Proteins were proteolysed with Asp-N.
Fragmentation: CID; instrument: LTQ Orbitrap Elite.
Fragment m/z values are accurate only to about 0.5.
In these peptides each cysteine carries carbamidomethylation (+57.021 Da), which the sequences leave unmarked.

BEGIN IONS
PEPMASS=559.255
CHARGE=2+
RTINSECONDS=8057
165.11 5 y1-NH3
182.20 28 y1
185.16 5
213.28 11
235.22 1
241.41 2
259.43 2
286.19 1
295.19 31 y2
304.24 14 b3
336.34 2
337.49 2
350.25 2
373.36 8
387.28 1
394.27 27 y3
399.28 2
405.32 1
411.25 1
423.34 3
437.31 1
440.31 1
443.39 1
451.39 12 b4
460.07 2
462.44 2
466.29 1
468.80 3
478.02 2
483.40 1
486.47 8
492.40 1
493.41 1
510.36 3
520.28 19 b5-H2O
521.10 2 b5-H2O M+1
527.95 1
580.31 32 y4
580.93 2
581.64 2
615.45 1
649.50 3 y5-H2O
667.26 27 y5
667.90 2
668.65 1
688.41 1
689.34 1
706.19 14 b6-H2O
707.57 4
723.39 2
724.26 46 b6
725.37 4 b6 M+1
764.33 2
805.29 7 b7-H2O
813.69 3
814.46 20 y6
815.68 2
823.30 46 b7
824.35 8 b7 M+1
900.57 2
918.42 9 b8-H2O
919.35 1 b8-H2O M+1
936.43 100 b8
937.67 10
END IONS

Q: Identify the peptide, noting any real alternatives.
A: DGMFSWVLY
Probability correct: 99%
Not ruled out: none in contention

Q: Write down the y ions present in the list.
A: y1, y2, y3, y4, y5 and y6.

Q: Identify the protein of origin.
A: Probable asparagine synthetase [glutamine-hydrolyzing] (asn1, P78753), residues 119 to 127.

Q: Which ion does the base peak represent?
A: Peak m/z 936.43 -> b8: the first 8 residues (DGMFSWVL), charge 1+.

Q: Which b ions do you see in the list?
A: b3, b4, b6, b7 and b8.